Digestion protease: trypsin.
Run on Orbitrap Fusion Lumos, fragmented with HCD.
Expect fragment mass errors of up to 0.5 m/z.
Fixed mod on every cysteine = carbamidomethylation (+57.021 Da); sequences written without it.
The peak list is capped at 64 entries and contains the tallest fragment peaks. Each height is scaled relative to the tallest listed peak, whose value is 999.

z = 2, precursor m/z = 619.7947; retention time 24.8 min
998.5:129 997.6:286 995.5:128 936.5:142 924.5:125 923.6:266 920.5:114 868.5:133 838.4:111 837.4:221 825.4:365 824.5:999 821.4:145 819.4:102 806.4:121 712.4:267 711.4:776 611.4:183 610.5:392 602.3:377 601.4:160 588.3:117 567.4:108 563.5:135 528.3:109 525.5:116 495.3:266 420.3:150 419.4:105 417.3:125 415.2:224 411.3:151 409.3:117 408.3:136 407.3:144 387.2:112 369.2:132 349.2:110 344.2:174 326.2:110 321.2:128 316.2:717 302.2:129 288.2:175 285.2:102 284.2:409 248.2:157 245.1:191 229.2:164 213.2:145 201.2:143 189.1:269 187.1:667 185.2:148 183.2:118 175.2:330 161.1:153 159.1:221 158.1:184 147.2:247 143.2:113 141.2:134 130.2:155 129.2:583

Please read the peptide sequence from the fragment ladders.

The neutral mass calculated from the precursor m/z 619.7947 and charge 2+ is 1237.575 Da.

The y series is read from the C-terminus and starts from water plus a proton (19.018):
y1 147.2: +128.2 = K/Q
y3 321.2: +174.0 = maybe S + S
y4 408.3: +87.1 = S
y5 495.3: +87.0 = S
y7 711.4: +216.1 = a gap (could be D + T, or E + S, in either order)
y8 824.5: +113.1 = L/I
y9 923.6: +99.1 = V
MH+ - last y ion: 315.0 = a gap (could be E + W, in either order)

The b ions, taken from the N-terminus, build up from a proton (1.007):
b? 187.1: +186.1 = a gap (could be W, or A + D, or E + G, or S + V, in either order)
b? 316.2: +129.1 = E
b? 415.2: +99.0 = V
b? 528.3: +113.1 = L/I

So far the sequence reads [gap 186.1]EVL[gap 216.1]SS[gap 174.0](K/Q), with masses in place of the unread parts. Leu and Ile weigh the same, so both are written L.

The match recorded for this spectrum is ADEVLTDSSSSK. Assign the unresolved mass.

Gap 186.1 -> AD (186.064)
Gap 216.1 -> TD (216.075)
Gap 174.0 -> SS (174.064)
Total: 1237.567 Da calculated, 1237.575 Da from the precursor.

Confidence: almost certain
What each peak is: 129.2 -> y1-H2O; 147.2 -> y1; 159.1 -> a2; 187.1 -> b2; 288.2 -> a3; 316.2 -> b3; 321.2 -> y3; 387.2 -> a4; 408.3 -> y4; 415.2 -> b4; 495.3 -> y5; 528.3 -> b5; 601.4 -> a6; 711.4 -> y7; 712.4 -> y7 M+1; 806.4 -> y8-H2O; 824.5 -> y8; 825.4 -> y8 M+1; 923.6 -> y9; 924.5 -> y9 M+1